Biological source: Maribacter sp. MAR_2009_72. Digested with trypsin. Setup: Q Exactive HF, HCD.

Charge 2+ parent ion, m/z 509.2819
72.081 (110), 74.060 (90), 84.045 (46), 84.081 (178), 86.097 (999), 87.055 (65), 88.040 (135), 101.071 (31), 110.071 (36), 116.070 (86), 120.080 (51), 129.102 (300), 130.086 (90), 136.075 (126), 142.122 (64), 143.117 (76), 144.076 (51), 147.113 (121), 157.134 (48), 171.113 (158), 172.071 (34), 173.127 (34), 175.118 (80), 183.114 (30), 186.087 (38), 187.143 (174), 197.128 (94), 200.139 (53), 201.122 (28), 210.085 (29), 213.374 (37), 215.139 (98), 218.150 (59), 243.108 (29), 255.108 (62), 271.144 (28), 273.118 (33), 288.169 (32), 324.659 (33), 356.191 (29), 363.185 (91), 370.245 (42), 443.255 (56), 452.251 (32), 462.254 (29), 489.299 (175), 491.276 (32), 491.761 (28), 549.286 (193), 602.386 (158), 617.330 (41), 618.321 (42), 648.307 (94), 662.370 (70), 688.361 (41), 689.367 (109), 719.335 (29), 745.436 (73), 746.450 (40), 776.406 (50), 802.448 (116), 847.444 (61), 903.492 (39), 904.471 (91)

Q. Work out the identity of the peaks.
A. 147.113 y1 +K | 363.185 y3 +TD | 462.254 y4 +V | 549.286 y5 +S | 662.370 y6 +I | 776.406 y7 +N | 847.444 y8 +A | 904.471 y9 +G | 171.113 b2 +LG | 356.191 b4 +AN | 129.102 y1-H2O | 130.086 y1-NH3 | 452.251 b5-NH3 | 143.117 a2 | 243.108 GAN internal | 72.081 V immonium | 74.060 T immonium | 84.081 K-NH3 immonium | 86.097 L/I immonium | 87.055 N immonium | 88.040 D immonium

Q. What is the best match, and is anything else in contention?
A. LGANISVTDK
How sure: very strong

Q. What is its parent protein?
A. 3-phosphoshikimate 1-carboxyvinyltransferase (aroA, A0A1H4JHQ0, Maribacter dokdonensis), residues 334 to 343.

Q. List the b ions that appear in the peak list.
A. b2 and b4.

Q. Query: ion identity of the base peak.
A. At m/z 86.097 the ion is L/I immonium, which denotes the immonium ion of leucine or isoleucine.

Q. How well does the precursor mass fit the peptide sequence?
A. Calc. m/z 509.2824, error -1.0 ppm.